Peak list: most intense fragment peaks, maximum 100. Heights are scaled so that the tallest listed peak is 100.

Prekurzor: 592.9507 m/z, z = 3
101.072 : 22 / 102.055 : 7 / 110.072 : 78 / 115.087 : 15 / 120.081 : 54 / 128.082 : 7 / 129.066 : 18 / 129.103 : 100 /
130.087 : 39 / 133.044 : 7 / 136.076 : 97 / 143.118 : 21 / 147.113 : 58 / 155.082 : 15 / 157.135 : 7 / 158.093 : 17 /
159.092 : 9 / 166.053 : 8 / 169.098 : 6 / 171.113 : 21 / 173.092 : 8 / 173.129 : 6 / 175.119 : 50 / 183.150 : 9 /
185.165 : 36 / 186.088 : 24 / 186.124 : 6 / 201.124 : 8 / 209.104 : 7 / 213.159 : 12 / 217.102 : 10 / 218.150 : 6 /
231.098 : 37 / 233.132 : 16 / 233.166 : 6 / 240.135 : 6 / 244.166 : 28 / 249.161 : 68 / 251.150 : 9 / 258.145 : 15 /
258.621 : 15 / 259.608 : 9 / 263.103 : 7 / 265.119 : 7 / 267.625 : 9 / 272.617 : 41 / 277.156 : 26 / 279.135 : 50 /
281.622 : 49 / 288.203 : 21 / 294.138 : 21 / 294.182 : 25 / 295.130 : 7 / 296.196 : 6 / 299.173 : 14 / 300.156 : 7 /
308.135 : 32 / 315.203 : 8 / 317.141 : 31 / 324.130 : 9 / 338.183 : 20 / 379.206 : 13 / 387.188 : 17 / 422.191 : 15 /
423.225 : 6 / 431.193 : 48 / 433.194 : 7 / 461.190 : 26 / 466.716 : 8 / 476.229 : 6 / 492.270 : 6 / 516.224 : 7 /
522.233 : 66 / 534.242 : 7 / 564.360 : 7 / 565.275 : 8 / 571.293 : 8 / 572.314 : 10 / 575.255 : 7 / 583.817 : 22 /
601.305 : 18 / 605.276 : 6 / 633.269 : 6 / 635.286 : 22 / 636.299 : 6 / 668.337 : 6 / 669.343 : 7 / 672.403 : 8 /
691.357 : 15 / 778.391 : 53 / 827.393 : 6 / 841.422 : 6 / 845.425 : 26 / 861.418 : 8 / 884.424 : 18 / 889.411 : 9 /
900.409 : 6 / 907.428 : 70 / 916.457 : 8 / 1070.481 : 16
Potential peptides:
1. HDAHTALDAPLTEEEK	almost certain, 99%
Formula: C75H117N21O29; Theoretical neutral mass: 1775.8326 Da; Precursor mass error: -1.3 ppm; Backbone bonds with an ion: 9 of 15; Protein's organism: Neurospora crassa; Neutral mass: 1775.830 Da; Stretches of unproven order: H1-A3, L7-D8, P10-L11
Explained peaks: 147.113: y1; 534.242: y4; 267.625: y4 2+; 635.286: y5; 845.425: y7; 916.457: y8; 324.130: b3; 461.190: b4; 231.098: b4 2+; 281.622: b5 2+; 633.269: b6; 317.141: b6 2+; 431.193: b8 2+; 466.716: b9 2+; 129.103: y1-H2O; 130.087: y1-NH3; 258.145: y2-H2O; 387.188: y3-H2O; 516.224: y4-H2O; 258.621: y4-H2O 2+; 272.617: b5-H2O 2+; 308.135: b6-H2O 2+; 422.191: b8-H2O 2+; 433.194: a4; 605.276: a6; 300.156: internal ALD; 102.055: immonium E; 110.072: immonium H

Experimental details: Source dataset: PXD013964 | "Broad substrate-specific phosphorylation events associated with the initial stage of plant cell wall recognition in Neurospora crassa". organism=Neurospora crassa. Sample conditions: strain: FGSC 2489; genotype: wild type; medium: Vogel's salts, pre-grown on 2% sucrose; treatment: D-xylose; dose: 2 mM; time: 2 minute. The protease used was trypsin. Instrument = Q Exactive.